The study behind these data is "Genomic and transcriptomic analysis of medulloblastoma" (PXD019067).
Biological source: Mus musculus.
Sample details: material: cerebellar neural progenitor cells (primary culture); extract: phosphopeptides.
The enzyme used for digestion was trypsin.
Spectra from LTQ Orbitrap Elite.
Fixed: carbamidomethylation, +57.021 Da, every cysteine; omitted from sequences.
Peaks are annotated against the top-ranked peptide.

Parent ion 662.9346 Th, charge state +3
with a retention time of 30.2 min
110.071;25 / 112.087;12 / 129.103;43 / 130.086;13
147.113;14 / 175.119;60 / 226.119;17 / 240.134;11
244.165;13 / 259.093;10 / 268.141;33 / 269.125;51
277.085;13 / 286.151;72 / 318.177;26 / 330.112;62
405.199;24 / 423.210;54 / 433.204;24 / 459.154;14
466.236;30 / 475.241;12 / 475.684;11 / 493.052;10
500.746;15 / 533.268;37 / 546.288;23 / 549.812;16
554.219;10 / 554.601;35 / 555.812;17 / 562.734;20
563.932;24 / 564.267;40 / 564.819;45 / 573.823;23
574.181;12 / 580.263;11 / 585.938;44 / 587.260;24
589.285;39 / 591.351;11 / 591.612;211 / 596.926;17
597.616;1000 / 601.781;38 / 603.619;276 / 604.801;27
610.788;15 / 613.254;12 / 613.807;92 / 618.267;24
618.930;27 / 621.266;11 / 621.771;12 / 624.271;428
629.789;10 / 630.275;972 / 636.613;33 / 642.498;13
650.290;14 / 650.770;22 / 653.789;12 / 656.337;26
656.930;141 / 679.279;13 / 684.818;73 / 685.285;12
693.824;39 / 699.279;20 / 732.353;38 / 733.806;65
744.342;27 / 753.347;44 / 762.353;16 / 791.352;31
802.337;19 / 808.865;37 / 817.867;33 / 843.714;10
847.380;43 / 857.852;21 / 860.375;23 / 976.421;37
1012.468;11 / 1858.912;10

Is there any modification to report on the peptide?
Yes, as follows: phosphorylation on S5 and phosphorylation on S8.

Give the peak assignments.
y1 175.119
y4 533.268
y6 791.352
y9^2 650.770
b2 286.151
b3 423.210
y7-H3PO4 860.375
y9-H3PO4^2 601.781
y10-H3PO4^2 685.285
y11-H3PO4^2 733.806
y12-H3PO4^2 802.337
b2-H2O 268.141
b2-NH3 269.125
b3-H2O 405.199
b5-H3PO4 589.285
b7-H3PO4^2 466.236
b13-H3PO4^2 857.852
prec-H3PO4^3 630.275
prec-H2O^3 656.930
immonium H 110.071
immonium R-NH3 112.087

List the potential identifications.
#1 ERHPS(ph)WRS(ph)EETQER: 0.99

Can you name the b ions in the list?
b2 and b3.

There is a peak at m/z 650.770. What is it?
The peak at m/z 650.770 is assigned to y9^2, which represents the last 9 residues (WRSEETQER), charge 2+.

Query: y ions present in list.
y1, y4, y6 and y9.

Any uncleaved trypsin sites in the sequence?
2: after R2 and R7.